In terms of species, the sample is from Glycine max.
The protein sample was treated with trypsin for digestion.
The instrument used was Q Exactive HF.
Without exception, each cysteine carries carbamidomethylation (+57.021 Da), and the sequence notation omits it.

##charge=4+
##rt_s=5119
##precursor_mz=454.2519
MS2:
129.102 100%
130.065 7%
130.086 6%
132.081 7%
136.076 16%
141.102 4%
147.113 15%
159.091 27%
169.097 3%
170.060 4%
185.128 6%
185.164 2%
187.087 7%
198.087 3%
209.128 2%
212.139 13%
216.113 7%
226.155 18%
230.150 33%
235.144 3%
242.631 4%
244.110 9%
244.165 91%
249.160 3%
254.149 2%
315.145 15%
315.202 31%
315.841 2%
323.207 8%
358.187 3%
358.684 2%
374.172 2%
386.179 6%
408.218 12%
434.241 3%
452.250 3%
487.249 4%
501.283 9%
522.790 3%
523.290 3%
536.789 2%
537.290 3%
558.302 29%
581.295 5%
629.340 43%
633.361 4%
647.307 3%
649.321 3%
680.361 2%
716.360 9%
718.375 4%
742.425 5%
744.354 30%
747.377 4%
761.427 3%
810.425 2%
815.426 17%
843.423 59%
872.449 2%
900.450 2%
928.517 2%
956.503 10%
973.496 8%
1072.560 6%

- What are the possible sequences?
  - TKPPKEEYVIAGWAPK 0.99

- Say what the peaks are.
  129.102 [y1-H2O], 244.165 [y2], 629.340 [y6], 230.150 [b2], 315.202 [y3], 744.354 [int. PPKEEY], 558.302 [y5], 159.091 [immonium W], 226.155 [y2-H2O], 136.076 [immonium Y], 315.145 [int. AGW], 147.113 [y1], 212.139 [b2-H2O], 501.283 [y4], 973.496 [b8], 323.207 [int. KPP], 130.086 [y1-NH3], 386.179 [int. AGWA], 185.128 [int. IA], 1072.560 [b9], 581.295 [int. PPKEE], 742.425 [y7], 141.102 [int. AP-CO], 242.631 [y4-NH3 2+], 487.249 [b8 2+], 452.250 [int. PPKE], 169.097 [int. AP], 358.187 [b9 3+], 647.307 [int. PKEEY], 537.290 [b9 2+ M+1], 536.789 [b9 2+], 810.425 [b7]

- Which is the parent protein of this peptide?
  DHAR class glutathione S-transferase (DHAR4, I1NJ59), residues 195 to 210 (other genes whose proteins hold it: 1).

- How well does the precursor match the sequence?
  Theory gives m/z 454.2516; the error is then +0.6 ppm.

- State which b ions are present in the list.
  b2, b7, b8 and b9.